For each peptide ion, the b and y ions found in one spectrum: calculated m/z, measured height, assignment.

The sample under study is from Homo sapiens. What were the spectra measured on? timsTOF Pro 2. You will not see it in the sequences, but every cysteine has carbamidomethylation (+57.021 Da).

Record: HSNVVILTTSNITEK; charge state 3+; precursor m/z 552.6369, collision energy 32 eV
225.098	23.0 (b2)
276.155	20.3 (y2)
325.685	18.4 (b6^2)
339.141	13.0 (b3)
377.203	9.5 (y3)
438.210	22.1 (b4)
490.287	7.2 (y4)
526.790	24.4 (b10^2)
537.278	100.0 (b5)
604.330	8.9 (y5)
650.362	59.0 (b6)
691.362	21.4 (y6)
755.399	9.2 (b14^2)
763.446	26.4 (b7)
792.410	29.6 (y7)
893.457	66.0 (y8)
1006.542	20.4 (y9)
1119.626	12.1 (y10)

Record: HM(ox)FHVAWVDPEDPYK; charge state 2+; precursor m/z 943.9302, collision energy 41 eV
285.102	89.7 (b2)
310.176	88.4 (y2)
407.229	98.7 (y3)
522.256	45.8 (y4)
569.229	57.4 (b4)
668.297	100.0 (b5)
739.334	80.0 (b6)
748.351	66.5 (y6)
863.378	89.0 (y7)
1148.526	62.6 (y9)
1318.631	77.4 (y11)
1480.631	72.3 (b12)

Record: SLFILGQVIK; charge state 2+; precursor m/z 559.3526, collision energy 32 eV
260.197	42.2 (y2)
348.192	63.1 (b3)
359.265	48.4 (y3)
461.276	21.6 (b4)
544.345	63.1 (y5)
574.360	34.4 (b5)
657.429	100.0 (y6)
770.513	72.5 (y7)
858.508	36.3 (b8)
917.582	92.2 (y8)

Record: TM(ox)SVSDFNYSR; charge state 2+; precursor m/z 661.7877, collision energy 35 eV
249.090	76.1 (b2)
262.151	74.9 (y2)
336.122	94.2 (b3)
425.214	37.9 (y3)
539.257	52.2 (y4)
686.326	16.5 (y5)
801.353	49.4 (y6)
888.385	67.1 (y7)
987.453	50.2 (y8)
1074.485	100.0 (y9)
1221.521	37.5 (y10)

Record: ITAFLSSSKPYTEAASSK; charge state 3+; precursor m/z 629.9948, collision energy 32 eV
433.245	67.7 (b4)
463.251	56.1 (y5)
598.322	74.0 (b11^2)
671.828	52.0 (y13^2)
728.370	65.5 (y14^2)
801.904	100.0 (y15^2)
837.423	57.9 (y16^2)
856.405	46.2 (y8)
887.947	54.7 (y17^2)
953.457	45.8 (y9)

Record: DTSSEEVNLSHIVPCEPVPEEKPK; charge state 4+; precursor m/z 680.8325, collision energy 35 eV
304.114	16.5 (b3)
364.203	38.4 (y6^2)
372.261	59.2 (y3)
462.263	20.3 (y8^2)
501.303	28.2 (y4)
600.262	21.3 (b11^2)
630.346	8.0 (y5)
649.231	18.4 (b6)
655.326	39.4 (y11^2)
704.861	28.4 (y12^2)
706.339	23.4 (b13^2)
727.398	100.0 (y6)
826.467	15.2 (y7)
834.880	29.4 (b15^2)
899.402	11.0 (b16^2)
923.520	11.3 (y8)
987.012	23.0 (y17^2)
997.462	28.8 (b18^2)
1036.546	11.4 (y18^2)
1062.459	15.6 (b10)
1199.517	14.0 (b11)
1309.646	13.6 (y11)
1411.670	14.6 (b13)

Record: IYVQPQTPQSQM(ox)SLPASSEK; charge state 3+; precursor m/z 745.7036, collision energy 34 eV
277.155	41.2 (b2)
309.658	61.8 (y6^2)
376.223	40.9 (b3)
504.282	32.5 (b4)
521.257	34.0 (y5)
590.779	49.6 (y11^2)
618.309	100.0 (y6)
703.335	60.6 (y13^2)
729.393	26.3 (b6)
731.393	34.9 (y7)
753.859	55.2 (y14^2)
818.425	74.3 (y8)
830.441	35.2 (b7)
866.415	66.6 (y16^2)
930.444	43.6 (y17^2)
965.461	45.4 (y9)
979.978	18.5 (y18^2)
1055.552	42.1 (b9)
1093.519	31.6 (y10)
1180.551	26.9 (y11)
1405.663	21.5 (y13)

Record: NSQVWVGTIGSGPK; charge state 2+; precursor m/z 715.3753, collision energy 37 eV
202.082	37.7 (b2)
301.187	25.9 (y3)
330.141	52.3 (b3)
388.219	31.4 (y4)
429.209	56.3 (b4)
445.241	27.7 (y5)
558.325	17.0 (y6)
615.289	46.6 (b5)
714.357	26.4 (b6)
716.394	100.0 (y8)
815.462	36.1 (y9)
872.426	9.1 (b8)
1001.541	26.6 (y10)
1100.610	8.9 (y11)

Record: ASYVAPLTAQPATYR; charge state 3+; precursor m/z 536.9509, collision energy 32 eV
304.164	26.4 (y5^2)
338.182	21.4 (y2)
421.208	32.8 (b4)
439.230	46.1 (y3)
492.245	16.7 (b5)
510.267	30.3 (y4)
559.304	28.2 (y10^2)
589.298	19.6 (b6)
594.822	29.0 (y11^2)
607.320	100.0 (y5)
702.382	14.9 (b7)
735.378	35.5 (y6)
803.430	11.1 (b8)
806.416	10.9 (y7)
907.463	13.6 (y8)
1020.547	17.6 (y9)
1099.578	9.6 (b11)
1117.600	7.1 (y10)
1188.637	18.6 (y11)

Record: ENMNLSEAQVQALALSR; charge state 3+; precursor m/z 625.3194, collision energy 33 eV
375.133	28.4 (b3)
375.235	47.2 (y3)
429.264	33.4 (y8^2)
446.272	49.6 (y4)
489.176	52.5 (b4)
559.356	57.3 (y5)
602.260	48.7 (b5)
630.393	100.0 (y6)
689.292	35.8 (b6)
758.452	34.3 (y7)
818.335	53.7 (b7)
857.520	39.7 (y8)
889.372	23.3 (b8)
985.579	21.2 (y9)
1017.431	27.8 (b9)
1056.616	59.1 (y10)

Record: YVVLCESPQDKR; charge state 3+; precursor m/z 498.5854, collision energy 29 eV
263.139	38.7 (b2)
303.214	26.1 (y2)
322.180	37.2 (y5^2)
362.207	37.0 (b3)
365.696	35.4 (y6^2)
418.241	15.7 (y3)
510.232	83.1 (y8^2)
546.299	44.6 (y4)
566.774	95.4 (y9^2)
616.309	100.0 (y10^2)
635.322	22.8 (b5)
643.352	79.5 (y5)
660.319	11.9 (b11^2)
665.843	32.8 (y11^2)
730.384	29.3 (y6)
859.427	26.0 (y7)
1019.457	16.7 (y8)
1132.542	19.9 (y9)